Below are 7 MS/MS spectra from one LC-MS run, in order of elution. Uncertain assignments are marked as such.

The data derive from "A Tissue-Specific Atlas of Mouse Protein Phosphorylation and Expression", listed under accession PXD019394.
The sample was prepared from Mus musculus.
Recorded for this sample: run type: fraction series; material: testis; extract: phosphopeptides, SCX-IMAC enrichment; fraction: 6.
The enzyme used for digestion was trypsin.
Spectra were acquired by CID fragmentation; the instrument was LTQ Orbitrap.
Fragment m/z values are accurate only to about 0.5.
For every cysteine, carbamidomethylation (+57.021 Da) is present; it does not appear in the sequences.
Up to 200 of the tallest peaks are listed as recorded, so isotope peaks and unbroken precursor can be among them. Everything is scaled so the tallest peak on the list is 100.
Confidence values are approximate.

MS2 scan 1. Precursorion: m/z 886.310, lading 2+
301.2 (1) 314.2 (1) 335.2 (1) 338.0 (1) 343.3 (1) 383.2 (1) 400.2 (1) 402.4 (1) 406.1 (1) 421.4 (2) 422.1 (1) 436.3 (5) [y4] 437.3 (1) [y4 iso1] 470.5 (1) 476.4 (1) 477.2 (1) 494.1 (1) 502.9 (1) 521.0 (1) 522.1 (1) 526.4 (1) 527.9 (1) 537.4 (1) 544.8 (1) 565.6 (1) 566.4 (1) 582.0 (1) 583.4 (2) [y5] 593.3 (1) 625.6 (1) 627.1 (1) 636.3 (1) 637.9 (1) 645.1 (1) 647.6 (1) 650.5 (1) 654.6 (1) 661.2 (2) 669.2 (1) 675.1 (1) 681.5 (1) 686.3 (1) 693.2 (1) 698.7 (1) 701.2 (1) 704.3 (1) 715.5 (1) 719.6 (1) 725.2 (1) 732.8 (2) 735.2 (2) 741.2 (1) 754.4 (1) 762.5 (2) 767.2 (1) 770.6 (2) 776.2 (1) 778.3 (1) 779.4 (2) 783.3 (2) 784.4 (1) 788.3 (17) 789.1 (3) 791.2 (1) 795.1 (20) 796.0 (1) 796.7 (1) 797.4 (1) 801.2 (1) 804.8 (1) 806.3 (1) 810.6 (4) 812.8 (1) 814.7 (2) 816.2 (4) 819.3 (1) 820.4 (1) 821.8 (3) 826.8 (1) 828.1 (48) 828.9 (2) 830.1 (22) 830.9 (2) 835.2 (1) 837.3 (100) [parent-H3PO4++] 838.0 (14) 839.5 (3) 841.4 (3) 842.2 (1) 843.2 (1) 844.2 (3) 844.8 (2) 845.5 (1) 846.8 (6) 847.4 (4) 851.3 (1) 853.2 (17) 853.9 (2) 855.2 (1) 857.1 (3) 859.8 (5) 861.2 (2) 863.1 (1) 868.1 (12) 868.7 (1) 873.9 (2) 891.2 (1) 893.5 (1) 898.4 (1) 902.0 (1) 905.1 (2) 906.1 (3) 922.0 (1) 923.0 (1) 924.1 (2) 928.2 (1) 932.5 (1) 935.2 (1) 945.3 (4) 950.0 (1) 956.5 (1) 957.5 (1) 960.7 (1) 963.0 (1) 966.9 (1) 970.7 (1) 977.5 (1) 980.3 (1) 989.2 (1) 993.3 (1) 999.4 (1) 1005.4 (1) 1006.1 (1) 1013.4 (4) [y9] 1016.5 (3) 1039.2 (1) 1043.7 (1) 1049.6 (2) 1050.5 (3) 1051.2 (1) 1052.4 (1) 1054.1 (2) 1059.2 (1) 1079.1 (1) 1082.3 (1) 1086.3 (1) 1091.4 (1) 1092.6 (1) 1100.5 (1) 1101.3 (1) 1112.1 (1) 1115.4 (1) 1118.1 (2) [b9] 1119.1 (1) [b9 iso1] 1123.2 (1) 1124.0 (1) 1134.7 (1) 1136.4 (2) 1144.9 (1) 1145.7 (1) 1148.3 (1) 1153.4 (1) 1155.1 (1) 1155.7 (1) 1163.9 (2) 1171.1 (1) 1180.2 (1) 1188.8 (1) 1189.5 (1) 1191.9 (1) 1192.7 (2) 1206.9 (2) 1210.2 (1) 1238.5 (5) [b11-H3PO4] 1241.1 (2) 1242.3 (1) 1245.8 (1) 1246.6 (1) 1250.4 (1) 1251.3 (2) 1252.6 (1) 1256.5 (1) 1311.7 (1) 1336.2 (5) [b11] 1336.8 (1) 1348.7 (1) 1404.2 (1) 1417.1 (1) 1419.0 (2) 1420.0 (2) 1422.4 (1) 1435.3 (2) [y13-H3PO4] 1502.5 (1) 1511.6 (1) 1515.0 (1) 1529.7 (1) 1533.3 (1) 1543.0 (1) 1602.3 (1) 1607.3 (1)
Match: THS(ph)DAS(ph)DDEAFTTSK [tentative] / T(ph)HSDAS(ph)DDEAFTTSK [speculative] / T(ph)HS(ph)DASDDEAFTTSK [speculative]
Protein match: Rho GTPase-activating protein 5 (Arhgap5, P97393)
Observed mass: 1770.605 Da

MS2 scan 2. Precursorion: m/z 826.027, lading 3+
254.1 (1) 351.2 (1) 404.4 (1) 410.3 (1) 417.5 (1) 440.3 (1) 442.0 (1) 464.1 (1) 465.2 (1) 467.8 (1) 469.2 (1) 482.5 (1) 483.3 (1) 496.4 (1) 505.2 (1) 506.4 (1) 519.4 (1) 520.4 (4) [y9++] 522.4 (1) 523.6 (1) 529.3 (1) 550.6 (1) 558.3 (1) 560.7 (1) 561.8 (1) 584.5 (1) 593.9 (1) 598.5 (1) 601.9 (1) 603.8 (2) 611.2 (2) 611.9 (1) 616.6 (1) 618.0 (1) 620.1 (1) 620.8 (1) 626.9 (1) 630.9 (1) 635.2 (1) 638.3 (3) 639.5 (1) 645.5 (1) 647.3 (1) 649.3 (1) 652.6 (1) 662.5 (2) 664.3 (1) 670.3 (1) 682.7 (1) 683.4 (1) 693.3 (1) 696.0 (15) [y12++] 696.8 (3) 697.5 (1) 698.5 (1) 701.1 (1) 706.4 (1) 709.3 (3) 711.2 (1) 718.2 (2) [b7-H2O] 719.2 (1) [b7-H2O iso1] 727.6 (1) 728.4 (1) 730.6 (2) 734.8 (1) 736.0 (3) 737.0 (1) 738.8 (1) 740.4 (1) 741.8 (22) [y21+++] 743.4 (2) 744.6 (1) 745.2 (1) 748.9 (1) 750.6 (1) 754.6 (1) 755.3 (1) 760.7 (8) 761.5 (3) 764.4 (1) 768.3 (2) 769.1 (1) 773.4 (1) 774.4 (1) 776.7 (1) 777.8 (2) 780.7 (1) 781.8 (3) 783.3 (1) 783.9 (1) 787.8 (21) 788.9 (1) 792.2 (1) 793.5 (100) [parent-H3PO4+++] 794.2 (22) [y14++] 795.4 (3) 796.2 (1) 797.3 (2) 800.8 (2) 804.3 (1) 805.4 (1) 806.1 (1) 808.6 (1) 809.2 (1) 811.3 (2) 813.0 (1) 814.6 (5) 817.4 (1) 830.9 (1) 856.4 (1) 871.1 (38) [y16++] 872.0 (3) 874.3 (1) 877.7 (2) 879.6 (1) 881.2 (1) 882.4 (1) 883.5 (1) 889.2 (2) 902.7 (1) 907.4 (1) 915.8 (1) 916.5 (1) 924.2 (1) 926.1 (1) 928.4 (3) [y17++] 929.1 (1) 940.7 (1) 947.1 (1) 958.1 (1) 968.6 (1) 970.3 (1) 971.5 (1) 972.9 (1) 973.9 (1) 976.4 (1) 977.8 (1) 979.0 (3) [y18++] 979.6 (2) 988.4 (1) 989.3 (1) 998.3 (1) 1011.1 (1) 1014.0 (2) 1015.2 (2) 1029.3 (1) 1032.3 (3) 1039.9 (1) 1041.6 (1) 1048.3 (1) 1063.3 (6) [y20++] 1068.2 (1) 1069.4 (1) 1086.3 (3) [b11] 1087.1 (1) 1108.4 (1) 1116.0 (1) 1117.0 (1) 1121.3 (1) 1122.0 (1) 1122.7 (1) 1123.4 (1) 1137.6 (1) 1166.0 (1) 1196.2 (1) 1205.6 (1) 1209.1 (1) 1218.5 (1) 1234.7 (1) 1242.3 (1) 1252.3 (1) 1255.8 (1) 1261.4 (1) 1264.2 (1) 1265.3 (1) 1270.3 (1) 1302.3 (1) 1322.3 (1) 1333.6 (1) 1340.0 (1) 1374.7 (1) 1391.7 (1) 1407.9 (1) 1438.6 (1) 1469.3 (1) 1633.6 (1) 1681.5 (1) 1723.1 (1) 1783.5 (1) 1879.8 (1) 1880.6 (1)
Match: SS(ph)PPATDPGPVPSS(ph)PSQEPPTKR [fair] / SS(ph)PPATDPGPVPSSPS(ph)QEPPTKR [speculative] / S(ph)SPPATDPGPVPSS(ph)PSQEPPTKR [speculative]
Protein match: UBX domain-containing protein 1 (Ubxn1, Q922Y1)
Observed mass: 2475.059 Da

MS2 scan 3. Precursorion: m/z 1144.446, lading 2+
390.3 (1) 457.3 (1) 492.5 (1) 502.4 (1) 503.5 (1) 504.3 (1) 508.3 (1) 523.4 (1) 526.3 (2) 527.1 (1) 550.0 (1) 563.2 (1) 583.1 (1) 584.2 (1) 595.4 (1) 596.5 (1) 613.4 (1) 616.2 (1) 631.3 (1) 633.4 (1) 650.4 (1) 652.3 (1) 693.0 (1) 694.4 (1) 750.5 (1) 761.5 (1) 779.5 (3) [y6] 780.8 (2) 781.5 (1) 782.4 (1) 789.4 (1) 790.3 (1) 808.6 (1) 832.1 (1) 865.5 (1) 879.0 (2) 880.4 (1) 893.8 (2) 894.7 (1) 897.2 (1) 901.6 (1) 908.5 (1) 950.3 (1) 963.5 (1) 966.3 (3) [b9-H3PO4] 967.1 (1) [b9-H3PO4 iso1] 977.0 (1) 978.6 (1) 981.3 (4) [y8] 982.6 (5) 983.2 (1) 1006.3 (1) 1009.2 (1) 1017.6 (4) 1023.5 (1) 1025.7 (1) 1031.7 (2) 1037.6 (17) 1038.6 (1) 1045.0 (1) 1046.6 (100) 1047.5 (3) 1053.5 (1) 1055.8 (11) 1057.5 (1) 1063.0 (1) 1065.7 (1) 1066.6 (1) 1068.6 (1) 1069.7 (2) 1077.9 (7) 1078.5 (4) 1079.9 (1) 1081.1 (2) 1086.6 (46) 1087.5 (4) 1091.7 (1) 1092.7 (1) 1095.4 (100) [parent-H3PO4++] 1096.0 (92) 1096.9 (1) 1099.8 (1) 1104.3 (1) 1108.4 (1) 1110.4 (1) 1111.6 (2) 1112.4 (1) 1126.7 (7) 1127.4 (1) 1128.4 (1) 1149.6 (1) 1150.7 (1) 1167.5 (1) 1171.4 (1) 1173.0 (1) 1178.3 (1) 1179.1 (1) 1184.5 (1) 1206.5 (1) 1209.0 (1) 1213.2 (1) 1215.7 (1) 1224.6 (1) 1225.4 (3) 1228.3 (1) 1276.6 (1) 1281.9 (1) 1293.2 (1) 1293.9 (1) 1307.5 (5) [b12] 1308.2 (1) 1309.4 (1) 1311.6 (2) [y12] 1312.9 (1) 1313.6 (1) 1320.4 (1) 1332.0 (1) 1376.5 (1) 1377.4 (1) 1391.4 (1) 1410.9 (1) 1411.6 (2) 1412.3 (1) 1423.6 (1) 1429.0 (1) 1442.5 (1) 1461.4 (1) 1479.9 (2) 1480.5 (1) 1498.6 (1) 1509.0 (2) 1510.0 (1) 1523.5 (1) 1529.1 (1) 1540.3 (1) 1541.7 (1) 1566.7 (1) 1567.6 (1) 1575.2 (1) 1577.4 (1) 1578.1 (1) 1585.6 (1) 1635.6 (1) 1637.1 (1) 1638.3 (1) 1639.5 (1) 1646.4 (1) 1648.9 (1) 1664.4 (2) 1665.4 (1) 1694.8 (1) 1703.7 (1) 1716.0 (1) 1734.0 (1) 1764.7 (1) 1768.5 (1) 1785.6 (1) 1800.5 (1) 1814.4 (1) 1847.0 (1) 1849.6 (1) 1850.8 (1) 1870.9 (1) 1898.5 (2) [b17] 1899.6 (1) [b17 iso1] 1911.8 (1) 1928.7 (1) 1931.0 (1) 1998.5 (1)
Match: SRVNS(ph)S(ph)GESGGESDEFLQSR [tentative] / S(ph)RVNSS(ph)GESGGESDEFLQSR [speculative]
Observed mass: 2286.877 Da

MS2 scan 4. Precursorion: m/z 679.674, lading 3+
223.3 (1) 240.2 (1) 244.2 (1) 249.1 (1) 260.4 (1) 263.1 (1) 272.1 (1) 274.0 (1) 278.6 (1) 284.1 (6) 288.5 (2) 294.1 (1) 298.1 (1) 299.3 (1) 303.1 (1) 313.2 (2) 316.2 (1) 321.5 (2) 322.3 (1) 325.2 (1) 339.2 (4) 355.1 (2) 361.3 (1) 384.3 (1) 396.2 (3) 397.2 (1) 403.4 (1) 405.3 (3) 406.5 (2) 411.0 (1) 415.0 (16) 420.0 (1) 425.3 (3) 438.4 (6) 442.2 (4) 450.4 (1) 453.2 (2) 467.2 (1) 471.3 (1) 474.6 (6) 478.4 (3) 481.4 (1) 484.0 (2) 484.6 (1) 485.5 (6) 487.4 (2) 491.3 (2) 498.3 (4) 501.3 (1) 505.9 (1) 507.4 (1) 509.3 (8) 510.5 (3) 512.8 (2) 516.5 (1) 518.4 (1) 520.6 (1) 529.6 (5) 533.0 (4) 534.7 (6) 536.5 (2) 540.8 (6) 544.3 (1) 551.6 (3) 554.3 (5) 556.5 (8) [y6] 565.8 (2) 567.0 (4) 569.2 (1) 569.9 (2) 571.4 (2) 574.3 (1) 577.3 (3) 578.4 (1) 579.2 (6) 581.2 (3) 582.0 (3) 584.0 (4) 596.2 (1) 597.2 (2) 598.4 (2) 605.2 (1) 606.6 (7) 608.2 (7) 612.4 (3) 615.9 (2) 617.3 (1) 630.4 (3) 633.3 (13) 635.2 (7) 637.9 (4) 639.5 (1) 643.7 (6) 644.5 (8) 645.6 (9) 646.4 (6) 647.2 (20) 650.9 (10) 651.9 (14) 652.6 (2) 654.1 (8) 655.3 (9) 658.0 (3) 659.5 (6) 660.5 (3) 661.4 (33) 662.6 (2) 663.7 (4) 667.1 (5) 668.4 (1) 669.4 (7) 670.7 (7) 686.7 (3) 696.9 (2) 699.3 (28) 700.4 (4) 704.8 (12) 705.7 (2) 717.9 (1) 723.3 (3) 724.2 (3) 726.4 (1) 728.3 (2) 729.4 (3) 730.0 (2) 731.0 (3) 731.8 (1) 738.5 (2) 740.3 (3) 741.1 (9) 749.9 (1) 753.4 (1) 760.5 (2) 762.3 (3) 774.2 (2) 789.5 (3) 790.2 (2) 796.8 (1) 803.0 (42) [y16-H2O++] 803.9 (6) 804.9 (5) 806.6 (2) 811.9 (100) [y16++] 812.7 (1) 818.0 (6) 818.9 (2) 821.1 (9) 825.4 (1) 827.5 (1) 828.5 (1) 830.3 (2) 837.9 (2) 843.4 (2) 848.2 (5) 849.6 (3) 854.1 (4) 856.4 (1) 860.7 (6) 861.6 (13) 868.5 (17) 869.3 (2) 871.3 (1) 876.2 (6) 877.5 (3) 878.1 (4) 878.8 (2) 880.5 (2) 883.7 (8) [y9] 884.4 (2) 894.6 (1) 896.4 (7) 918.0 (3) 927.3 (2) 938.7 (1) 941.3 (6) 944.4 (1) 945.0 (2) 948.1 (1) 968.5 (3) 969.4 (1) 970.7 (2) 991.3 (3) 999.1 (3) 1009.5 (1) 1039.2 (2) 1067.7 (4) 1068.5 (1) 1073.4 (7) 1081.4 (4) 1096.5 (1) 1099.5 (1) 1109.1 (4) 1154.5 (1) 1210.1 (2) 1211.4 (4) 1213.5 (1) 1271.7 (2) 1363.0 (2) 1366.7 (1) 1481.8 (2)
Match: ALVMPPNSQTDPTEPVGGAR [good]
Mods: none
Formula: C86H141N25O30S
Protein match: Retrotransposon-derived protein PEG10 (Peg10, Q7TN75)
Observed mass: 2036.000 Da

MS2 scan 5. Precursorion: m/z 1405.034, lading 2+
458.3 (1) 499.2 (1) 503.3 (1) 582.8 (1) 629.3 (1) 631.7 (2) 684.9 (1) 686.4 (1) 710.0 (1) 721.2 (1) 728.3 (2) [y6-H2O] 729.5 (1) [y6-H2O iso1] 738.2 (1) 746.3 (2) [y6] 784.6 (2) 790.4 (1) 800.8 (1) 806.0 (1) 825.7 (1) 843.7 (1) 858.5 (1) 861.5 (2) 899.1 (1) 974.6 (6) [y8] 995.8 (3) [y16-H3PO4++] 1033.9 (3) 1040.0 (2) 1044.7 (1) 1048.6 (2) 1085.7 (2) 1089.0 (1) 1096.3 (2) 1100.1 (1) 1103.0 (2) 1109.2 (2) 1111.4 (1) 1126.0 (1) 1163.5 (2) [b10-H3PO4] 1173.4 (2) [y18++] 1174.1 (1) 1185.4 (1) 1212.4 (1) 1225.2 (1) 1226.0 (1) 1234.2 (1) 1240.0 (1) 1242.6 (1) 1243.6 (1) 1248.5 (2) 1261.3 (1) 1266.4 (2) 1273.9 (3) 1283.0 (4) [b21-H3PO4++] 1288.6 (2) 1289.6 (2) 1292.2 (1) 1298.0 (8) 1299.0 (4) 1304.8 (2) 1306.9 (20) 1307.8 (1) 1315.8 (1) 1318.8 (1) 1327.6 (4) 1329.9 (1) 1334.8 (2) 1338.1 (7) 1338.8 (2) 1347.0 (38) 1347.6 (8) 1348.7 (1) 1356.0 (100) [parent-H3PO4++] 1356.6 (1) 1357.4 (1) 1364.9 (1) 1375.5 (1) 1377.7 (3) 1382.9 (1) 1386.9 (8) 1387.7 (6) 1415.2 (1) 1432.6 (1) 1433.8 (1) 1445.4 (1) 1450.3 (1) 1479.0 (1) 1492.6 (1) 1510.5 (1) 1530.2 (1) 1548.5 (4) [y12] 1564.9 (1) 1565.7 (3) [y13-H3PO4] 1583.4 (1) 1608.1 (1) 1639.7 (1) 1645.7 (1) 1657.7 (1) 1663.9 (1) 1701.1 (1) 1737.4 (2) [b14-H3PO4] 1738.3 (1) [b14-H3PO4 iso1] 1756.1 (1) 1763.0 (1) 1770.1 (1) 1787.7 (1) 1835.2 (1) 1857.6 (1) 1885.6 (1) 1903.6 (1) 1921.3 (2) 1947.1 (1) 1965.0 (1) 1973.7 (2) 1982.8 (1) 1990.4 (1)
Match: NTFTAWS(ph)EEDS(ph)DYEIDDRDVNK [good] / NTFT(ph)AWSEEDS(ph)DYEIDDRDVNK [speculative]
Mods: phosphorylation on S7 and phosphorylation on S11
Formula: C112H163N29O52P2
Protein match: La-related protein 1 (Larp1, Q6ZQ58)
Observed mass: 2808.053 Da

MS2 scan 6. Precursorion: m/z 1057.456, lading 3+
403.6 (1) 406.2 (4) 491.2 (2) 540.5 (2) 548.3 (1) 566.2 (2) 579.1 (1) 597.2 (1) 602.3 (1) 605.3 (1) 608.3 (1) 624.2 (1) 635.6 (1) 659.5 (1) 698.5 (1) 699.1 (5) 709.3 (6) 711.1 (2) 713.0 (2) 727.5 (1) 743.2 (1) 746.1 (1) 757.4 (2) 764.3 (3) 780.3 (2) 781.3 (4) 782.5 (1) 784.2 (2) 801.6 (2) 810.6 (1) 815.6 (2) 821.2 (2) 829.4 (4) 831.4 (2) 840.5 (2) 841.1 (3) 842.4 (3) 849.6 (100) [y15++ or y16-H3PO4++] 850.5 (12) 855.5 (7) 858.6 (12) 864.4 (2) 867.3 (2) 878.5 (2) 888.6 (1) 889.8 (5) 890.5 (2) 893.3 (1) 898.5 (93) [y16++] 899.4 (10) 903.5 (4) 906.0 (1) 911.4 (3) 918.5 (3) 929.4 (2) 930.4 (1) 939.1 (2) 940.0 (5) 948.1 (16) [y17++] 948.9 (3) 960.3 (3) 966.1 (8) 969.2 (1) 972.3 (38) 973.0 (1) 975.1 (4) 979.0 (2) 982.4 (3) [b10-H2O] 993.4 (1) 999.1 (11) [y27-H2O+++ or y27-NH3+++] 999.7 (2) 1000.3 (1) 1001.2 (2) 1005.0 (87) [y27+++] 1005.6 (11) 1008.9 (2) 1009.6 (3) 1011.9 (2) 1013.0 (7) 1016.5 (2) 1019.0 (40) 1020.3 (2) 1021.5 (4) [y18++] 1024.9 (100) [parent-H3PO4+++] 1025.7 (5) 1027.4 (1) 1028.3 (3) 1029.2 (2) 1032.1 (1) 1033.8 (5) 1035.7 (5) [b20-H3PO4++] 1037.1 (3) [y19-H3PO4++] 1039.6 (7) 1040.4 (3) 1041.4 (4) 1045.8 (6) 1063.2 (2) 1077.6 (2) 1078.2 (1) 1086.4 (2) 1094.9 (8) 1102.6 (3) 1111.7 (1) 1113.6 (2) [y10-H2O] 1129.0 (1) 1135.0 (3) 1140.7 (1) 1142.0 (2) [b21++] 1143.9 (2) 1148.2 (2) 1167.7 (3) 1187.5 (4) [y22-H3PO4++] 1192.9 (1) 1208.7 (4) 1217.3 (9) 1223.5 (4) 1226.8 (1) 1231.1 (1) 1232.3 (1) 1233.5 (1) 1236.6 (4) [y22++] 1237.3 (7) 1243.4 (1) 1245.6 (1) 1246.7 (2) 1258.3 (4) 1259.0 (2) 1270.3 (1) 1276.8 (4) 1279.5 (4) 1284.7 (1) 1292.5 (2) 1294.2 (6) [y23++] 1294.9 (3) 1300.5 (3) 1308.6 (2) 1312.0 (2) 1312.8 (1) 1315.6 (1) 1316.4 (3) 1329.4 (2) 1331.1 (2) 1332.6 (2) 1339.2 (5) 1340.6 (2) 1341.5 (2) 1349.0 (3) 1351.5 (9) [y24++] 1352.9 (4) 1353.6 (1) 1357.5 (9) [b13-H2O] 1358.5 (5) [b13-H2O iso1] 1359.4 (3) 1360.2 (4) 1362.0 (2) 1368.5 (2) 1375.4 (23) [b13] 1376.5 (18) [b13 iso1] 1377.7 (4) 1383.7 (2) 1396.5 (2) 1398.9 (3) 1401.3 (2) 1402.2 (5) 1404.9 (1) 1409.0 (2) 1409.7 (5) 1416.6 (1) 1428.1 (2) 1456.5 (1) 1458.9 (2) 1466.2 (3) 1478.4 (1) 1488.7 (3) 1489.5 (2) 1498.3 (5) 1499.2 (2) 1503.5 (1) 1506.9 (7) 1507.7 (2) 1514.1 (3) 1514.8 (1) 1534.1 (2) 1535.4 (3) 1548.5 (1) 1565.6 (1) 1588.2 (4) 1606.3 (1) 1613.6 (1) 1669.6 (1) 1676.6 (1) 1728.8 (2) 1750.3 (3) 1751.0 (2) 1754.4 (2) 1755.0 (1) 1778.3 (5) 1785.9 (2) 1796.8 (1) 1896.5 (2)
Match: ASPITNDGEDEFVPS(ph)DGLDKDEYAFSSGK [speculative] / ASPITNDGEDEFVPSDGLDKDEYAFS(ph)SGK [speculative] / ASPITNDGEDEFVPSDGLDKDEYAFSS(ph)GK [speculative]
Protein match: DNA topoisomerase 2-beta (Top2b, Q64511)
Observed mass: 3169.346 Da

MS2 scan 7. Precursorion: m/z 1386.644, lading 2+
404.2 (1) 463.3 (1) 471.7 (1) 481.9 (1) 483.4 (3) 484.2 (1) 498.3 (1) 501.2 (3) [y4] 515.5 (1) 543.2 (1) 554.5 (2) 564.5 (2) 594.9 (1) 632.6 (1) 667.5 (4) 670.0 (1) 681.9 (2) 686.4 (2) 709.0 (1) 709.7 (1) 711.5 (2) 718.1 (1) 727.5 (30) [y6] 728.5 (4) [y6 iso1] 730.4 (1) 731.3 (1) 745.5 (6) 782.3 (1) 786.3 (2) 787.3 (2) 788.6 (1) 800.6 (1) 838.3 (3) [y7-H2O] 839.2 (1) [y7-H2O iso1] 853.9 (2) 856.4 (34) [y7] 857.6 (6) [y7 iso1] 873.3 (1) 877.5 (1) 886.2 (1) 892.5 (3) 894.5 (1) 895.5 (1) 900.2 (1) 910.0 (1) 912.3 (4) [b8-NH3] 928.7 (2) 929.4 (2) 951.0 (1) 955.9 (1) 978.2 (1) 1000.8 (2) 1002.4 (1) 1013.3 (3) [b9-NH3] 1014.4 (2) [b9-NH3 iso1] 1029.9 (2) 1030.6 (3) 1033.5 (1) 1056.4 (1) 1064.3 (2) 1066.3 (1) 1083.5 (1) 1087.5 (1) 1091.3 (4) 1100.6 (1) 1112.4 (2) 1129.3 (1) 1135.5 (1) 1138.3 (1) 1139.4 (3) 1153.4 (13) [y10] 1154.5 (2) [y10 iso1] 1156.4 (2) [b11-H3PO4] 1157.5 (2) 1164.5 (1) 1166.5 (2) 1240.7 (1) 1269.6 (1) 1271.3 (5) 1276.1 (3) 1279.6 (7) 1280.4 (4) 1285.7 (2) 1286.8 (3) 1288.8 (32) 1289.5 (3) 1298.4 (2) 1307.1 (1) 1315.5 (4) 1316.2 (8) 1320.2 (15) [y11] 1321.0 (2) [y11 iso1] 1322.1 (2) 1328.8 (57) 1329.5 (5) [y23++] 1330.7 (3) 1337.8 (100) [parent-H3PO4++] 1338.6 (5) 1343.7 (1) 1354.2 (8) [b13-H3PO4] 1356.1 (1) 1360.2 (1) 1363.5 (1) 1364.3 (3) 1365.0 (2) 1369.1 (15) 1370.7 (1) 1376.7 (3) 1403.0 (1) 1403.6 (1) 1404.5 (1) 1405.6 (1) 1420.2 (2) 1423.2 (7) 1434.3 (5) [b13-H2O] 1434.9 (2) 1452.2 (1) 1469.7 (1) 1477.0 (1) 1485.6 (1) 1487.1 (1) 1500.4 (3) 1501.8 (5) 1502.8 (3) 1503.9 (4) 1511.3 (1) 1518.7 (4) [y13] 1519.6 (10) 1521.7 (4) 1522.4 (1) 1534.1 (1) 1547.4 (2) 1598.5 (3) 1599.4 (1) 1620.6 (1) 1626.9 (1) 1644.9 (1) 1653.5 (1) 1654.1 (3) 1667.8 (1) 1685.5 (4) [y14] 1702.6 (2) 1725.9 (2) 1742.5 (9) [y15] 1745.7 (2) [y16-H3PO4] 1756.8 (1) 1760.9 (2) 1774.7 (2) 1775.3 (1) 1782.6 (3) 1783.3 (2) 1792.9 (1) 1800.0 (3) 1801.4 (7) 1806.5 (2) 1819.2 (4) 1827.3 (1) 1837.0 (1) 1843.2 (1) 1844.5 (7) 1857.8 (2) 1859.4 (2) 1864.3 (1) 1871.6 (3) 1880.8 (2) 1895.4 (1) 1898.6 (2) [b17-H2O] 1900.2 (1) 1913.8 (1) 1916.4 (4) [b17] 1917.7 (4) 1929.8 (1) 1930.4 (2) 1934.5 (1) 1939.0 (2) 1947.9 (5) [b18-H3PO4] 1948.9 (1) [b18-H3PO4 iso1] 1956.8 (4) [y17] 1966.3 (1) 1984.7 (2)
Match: NMTVEQLLTGS(ph)PTS(ph)PTVEPEKPTR [fair] / NMTVEQLLTGSPT(ph)S(ph)PTVEPEKPTR [speculative] / NMTVEQLLTGS(ph)PT(ph)SPTVEPEKPTR [speculative]
Protein match: (E3-independent) E2 ubiquitin-conjugating enzyme UBE2O (Ube2o, Q6ZPJ3)
Observed mass: 2771.273 Da